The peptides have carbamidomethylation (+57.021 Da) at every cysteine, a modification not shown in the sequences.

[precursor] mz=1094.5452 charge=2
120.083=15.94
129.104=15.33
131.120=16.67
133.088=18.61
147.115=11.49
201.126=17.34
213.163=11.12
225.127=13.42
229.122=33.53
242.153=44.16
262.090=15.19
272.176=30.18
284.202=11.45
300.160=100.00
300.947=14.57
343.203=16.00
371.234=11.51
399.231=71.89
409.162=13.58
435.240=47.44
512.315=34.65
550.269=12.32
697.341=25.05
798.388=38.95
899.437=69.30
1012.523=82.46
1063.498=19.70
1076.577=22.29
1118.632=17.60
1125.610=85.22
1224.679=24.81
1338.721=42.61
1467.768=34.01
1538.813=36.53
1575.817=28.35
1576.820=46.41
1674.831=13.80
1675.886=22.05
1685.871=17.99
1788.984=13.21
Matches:
- LQTCFAENVILTTFDYPR (0.90)
Mods: only the fixed ones
Formula: C99H150N24O30S
Explained intensity: 57%
Bond coverage: 15 of 17
Order not shown by the fragments: L1-Q2, P17-R18
Peak identities:
ion	m/z
imm. F	120.08
internal-VI	213.16
b2-17	225.13
b2	242.15
internal-TC	262.09
y2	272.18
b3	343.20
internal-TCF	409.16
y3	435.24
y4	550.27
y5	697.34
y6	798.39
y7	899.44
y8	1012.52
b9	1063.50
y9	1125.61
y10	1224.68
y11	1338.72
y12	1467.77
y13	1538.81
y14	1685.87

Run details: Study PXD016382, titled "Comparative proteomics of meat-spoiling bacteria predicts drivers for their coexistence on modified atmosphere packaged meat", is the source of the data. Sample conditions: material: bacterial cells; medium: meat simulation medium; time: exponential growth phase. Proteolysis: trypsin. Data were collected with HCD fragmentation on Q Exactive HF-X.